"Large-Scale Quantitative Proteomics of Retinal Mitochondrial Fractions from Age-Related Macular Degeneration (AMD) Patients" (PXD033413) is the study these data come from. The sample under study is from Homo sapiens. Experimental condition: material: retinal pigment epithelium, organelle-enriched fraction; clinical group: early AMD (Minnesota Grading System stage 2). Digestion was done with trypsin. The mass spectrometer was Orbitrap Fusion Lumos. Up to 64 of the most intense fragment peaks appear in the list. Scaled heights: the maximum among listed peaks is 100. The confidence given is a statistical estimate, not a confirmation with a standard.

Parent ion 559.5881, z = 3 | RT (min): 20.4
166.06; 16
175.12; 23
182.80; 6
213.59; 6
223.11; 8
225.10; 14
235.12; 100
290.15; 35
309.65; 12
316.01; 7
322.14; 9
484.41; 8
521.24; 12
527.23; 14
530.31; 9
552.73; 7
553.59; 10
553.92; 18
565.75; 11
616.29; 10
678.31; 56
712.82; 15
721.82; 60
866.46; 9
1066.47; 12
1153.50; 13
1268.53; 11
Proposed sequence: PHSPQYPHDGRDDR
Certainty: probable, 90%
Modifications: none | Molecular formula: C70H101N25O24 | Precursor error: -1.6 ppm | Bond coverage: 6 of 13 | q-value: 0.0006 | Protein match: 5,6-dihydroxyindole-2-carboxylic acid oxidase (TYRP1, P17643) | Location: 74-87 | Precursor neutral mass: 1675.742 Da
Peak assignments: 175.12 = y1, 290.15 = y2, 309.65 = y5++, 565.75 = y9++, 678.31 = y11++, 721.82 = y12++, 235.12 = b2, 712.82 = y12-H2O++, 553.59 = precursor-H2O+++, 225.10 = internal HS, 553.92 = precursor-H2O+++ M+1